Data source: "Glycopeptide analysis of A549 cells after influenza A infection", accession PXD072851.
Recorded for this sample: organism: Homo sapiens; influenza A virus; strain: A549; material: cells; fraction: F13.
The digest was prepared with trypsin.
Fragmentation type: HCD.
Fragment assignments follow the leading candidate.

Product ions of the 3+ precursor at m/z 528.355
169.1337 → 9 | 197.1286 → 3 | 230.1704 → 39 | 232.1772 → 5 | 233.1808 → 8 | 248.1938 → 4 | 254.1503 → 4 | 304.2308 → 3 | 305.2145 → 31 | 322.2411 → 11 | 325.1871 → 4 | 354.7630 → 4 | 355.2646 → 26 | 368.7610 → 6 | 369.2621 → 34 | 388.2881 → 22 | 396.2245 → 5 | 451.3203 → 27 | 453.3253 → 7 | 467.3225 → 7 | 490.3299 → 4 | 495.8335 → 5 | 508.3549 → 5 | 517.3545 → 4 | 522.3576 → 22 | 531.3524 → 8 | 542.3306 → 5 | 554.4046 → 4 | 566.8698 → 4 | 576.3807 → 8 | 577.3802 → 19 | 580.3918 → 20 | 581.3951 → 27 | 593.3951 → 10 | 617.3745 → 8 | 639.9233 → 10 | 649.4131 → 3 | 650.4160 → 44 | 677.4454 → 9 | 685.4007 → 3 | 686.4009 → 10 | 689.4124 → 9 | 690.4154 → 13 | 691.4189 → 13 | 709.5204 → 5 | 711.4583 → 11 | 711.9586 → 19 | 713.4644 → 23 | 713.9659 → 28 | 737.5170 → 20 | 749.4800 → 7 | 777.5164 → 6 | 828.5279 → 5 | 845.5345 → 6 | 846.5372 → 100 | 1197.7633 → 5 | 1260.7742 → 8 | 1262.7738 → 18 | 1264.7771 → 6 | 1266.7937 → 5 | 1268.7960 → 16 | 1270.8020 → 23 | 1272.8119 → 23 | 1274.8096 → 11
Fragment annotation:
451.3203: y1 +K(tmtpro)
522.3576: y2 +A
593.3951: y3 +A
650.4160: y4 +G
749.4800: y5 +V
846.5372: y6 +P
737.5170: b1 +(tmtpro)-K(tmtpro)
369.2621: b1 2+
467.3225: b3 2+ +PV
495.8335: b4 2+ +G
531.3524: b5 2+ +A
566.8698: b6 2+ +A
709.5204: a1
254.1503: PVG internal
325.1871: PVGA internal
396.2245: PVGAA internal
305.2145: cleaved tag
Proposed peptide: (tmtpro)-K(tmtpro)PVGAAK(tmtpro) (confident, 99%)
PTMs: a TMTpro tag on the N-terminus, a TMTpro tag on K1 and a TMTpro tag on K7
Share of listed intensity explained: 39%
Backbone bonds with an ion: 6 of 6
From protein: Histone H1.2 (H1-2, P16403)
Residues: 130-136
Species: Homo sapiens
Measured neutral mass: 1582.043 Da
Stretches of unproven order: none